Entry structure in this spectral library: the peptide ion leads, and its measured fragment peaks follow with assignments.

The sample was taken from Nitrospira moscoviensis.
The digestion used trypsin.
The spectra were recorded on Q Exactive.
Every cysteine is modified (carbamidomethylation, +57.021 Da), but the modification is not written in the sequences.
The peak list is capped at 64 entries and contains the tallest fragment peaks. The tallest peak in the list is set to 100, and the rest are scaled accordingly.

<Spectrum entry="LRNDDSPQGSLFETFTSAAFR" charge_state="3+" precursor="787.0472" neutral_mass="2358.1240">
<masses>172.079 173.127 175.118 183.148 196.171 208.212 209.058 211.143 217.135 226.118 228.170 231.791 245.130 268.164 277.115 284.087 301.035 353.253 470.408 492.227 497.342 535.750 562.263 581.375 614.292 652.338 701.324 738.354 799.410 812.399 839.406 900.453 1029.492 1109.503 1133.586 1134.587 1155.559 1176.559 1183.562 1621.782 1881.378 2085.966</masses>
<heights>21 24 67 29 25 20 32 22 79 43 41 24 45 79 25 27 27 35 24 36 31 32 25 85 29 61 74 49 67 24 33 100 84 25 28 38 46 100 44 36 32 29</heights>
<annotation>"" "" "y1+" "" "" "" "" "" "" "" "" "" "" "" "" "" "" "" "" "b9++" "" "b10++" "" "" "b5+" "y6+" "b6+" "" "y7+" "" "" "y8+" "y9+" "" "" "" "" "y10+" "b11+" "" "" ""</annotation>
</Spectrum>
Confidence: near certain

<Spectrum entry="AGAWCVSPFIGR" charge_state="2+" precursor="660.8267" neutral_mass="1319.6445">
<masses>99.055 101.071 104.053 110.071 120.080 129.065 129.102 130.065 132.080 133.042 136.075 143.080 155.080 157.133 158.092 159.091 170.059 171.149 175.118 185.091 185.164 187.086 187.144 200.102 204.112 213.158 217.132 219.148 230.128 232.110 232.139 245.127 247.142 256.106 258.121 260.105 289.093 297.155 315.142 319.120 332.160 345.223 347.111 358.182 360.131 368.190 386.178 437.214 479.755 492.288 501.187 546.211 572.314 589.342 658.362 676.374 739.407 775.441 869.507 918.439 935.472 1121.548 1122.529 1123.550</masses>
<heights>3 4 4 8 11 11 9 4 6 8 13 3 8 3 3 100 6 3 19 3 3 9 3 11 6 3 3 3 5 5 15 5 3 3 7 5 4 4 3 4 7 5 8 14 5 5 8 3 5 3 3 5 5 31 3 62 3 46 4 3 59 6 4 3</heights>
<annotation>"" "a2+" "" "" "imm(F)" "b2+" "" "" "" "imm(C(cam))" "" "" "" "" "y1-NH3+" "imm(W)" "" "" "y1+" "internal SP" "" "" "" "b3+" "" "" "internal PF-CO" "" "internal AW-CO" "internal CV-CO" "y2+" "internal PF" "" "" "internal AW" "internal CV" "" "" "internal GAW" "" "internal SPF" "y3+" "" "a4+" "" "" "b4+" "" "" "y4+" "" "b5+" "y5-NH3+" "y5+" "y6-H2O+" "y6+" "" "y7+" "" "y8-NH3+" "y8+" "y9+" "" ""</annotation>
</Spectrum>
Confidence: near certain